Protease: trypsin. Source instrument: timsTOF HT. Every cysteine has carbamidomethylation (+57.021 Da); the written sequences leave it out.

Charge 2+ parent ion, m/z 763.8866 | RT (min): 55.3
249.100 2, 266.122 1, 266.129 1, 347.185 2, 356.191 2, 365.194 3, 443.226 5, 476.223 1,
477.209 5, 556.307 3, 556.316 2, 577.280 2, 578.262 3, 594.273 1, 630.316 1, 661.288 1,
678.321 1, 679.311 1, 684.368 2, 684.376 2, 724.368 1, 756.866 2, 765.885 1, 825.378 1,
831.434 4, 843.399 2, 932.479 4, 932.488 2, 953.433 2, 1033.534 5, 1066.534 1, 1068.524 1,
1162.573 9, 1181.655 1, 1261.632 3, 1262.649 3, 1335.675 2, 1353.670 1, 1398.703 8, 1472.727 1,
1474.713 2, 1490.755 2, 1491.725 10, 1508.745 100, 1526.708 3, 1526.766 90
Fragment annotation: 356.191: y3 | 443.226: y4 | 556.307: y5 | 684.368: y6 | 831.434: y7 | 932.479: y8 | 1033.534: y9 | 1162.573: y10 | 1261.632: y11 | 1398.703: y12 | 266.122: b2 | 365.194: b3 | 843.399: b7 | 249.100: b2-NH3 | 347.185: b3-H2O | 476.223: b4-H2O | 477.209: b4-NH3 | 577.280: b5-H2O | 578.262: b5-NH3 | 678.321: b6-H2O | 679.311: b6-NH3 | 825.378: b7-H2O | 953.433: b8-H2O | 1066.534: b9-H2O | 1353.670: b12-H2O | 1526.766: precursor
Match: QHVETTFQISSLH
Match probability: 99%
Other candidates: none
Precursor error: +4.0 ppm; Explained intensity: 53%; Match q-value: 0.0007; Measured neutral mass: 1525.759 Da; Cleavage: one end was not made by the enzyme; Order not fixed by the main ion series: S11-H13